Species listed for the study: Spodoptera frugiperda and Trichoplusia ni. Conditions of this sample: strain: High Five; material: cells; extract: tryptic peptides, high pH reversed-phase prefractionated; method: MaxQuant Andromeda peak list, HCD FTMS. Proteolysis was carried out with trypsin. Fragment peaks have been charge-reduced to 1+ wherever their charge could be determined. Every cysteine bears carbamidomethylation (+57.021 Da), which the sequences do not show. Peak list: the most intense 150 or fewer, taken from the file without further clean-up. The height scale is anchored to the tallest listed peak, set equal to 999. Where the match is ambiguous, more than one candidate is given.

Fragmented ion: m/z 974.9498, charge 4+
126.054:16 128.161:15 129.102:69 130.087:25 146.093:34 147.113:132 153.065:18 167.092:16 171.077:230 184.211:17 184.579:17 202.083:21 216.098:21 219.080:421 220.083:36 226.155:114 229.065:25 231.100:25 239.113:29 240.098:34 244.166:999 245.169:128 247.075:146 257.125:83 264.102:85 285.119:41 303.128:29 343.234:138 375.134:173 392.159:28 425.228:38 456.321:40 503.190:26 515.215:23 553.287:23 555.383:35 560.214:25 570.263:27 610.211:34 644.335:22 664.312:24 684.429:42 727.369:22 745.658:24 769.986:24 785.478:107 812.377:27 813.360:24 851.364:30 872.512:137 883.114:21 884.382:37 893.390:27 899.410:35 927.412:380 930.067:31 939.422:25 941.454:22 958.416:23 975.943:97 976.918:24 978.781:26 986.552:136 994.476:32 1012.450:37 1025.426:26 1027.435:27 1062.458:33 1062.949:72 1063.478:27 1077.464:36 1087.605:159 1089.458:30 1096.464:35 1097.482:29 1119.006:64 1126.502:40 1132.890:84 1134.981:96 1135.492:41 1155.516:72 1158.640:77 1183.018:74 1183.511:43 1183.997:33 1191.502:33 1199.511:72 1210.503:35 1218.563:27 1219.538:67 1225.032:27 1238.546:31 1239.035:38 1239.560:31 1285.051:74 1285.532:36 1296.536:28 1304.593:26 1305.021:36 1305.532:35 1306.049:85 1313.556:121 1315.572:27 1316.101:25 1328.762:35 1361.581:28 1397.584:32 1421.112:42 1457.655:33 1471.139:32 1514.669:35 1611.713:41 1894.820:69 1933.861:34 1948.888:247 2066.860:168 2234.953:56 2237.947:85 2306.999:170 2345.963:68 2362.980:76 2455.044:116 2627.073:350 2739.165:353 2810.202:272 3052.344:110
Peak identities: 147.113 -> y1; 244.166 -> y2; 343.234 -> y3; 456.321 -> y4; 555.383 -> y5; 684.429 -> y6; 785.478 -> y7; 872.512 -> y8; 986.552 -> y9; 1087.605 -> y10; 1158.640 -> y11; 1328.762 -> y13; 247.075 -> b2; 375.134 -> b3; 503.190 -> b4; 560.214 -> b5; 927.412 -> b9; 1218.563 -> b12; 1611.713 -> b15; 1077.464 -> b20++; 1134.981 -> b21++; 1285.051 -> b24++; 1313.556 -> b25++; 2739.165 -> b26; 2810.202 -> b27; 129.102 -> y1-H2O; 130.087 -> y1-NH3; 226.155 -> y2-H2O; 229.065 -> b2-H2O; 1305.021 -> b25-NH3++; 1361.581 -> b26-NH3++; 219.080 -> a2; 1948.888 -> p++; 202.083 -> int NS; 216.098 -> int TN; 231.100 -> int TE; 257.125 -> int QQ; 285.119 -> int TNS-H2O; 303.128 -> int TNS; 220.083 -> a2 isotope; 245.169 -> y2 isotope; 1135.492 -> b21++ isotope; 1305.532 -> b25-NH3++ isotope
First choice: DMQQGGGPRPPPYDDNYAGHDQGN[+0.9840]GLATNSTEVLVPK, highly likely, 85%; else DMQQGGGPRPPPYDDNYAGHDQ[+0.9840]GNGLATNSTEVLVPK, less likely, 10%
Calculated mass: 3895.7708 Da; Precursor error: -0.2 ppm; Share of listed intensity explained: 56%; Protein match: Far upstream element-binding protein 3 isoform X1 (LOC113494229, A0A7E5VJ04); Position in protein: 279-315; Protein's organism: Trichoplusia ni; Measured neutral mass: 3895.770 Da; Order not shown by the fragments: D1-M2, G6-R9, Y13-D15, N16-H20, Q22-N24